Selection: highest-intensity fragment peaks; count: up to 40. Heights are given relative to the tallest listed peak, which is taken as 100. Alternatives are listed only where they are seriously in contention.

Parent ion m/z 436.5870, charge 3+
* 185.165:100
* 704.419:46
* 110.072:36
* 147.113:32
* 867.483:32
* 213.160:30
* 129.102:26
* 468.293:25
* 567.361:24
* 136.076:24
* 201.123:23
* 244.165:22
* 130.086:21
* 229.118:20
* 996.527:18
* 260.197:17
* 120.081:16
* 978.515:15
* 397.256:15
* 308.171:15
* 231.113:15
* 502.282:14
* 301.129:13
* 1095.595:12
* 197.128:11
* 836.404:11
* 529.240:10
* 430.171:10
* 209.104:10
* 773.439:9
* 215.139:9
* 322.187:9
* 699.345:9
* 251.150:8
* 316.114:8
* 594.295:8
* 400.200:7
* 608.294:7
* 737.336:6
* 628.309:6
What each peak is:
* 110.072 = imm. H
* 129.102 = y1-H2O+
* 130.086 = y1-NH3+
* 136.076 = imm. Y
* 147.113 = y1+
* 185.165 = a2+
* 201.123 = internal VE-CO
* 209.104 = internal AH
* 213.160 = b2+
* 229.118 = internal VE
* 251.150 = internal HL
* 260.197 = y2+
* 301.129 = internal YH
* 308.171 = internal HVA
* 322.187 = internal AHL
* 397.256 = y3+
* 400.200 = internal YHV
* 430.171 = internal EYH
* 468.293 = y4+
* 529.240 = internal VEYH
* 567.361 = y5+
* 704.419 = y6+
* 867.483 = y7+
* 978.515 = y8-H2O+
* 996.527 = y8+
* 1095.595 = y9+
Interpretation: VLVEYHVAHLK - 99%
Elemental formula: C62H98N16O15 | Monoisotopic mass: 1306.7398 Da | Share of listed intensity explained: 80% | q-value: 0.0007 | Order not fixed by the main ion series: V1-L2

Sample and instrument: Species listed for the study: Spodoptera frugiperda and Trichoplusia ni. Recorded for this sample: strain: Sf21; material: cells; extract: tryptic peptides, high pH reversed-phase prefractionated; method: MaxQuant Andromeda peak list, HCD FTMS. The protease used was trypsin. The peak lists were processed by MaxQuant, which moves fragments of known charge to their 1+ m/z.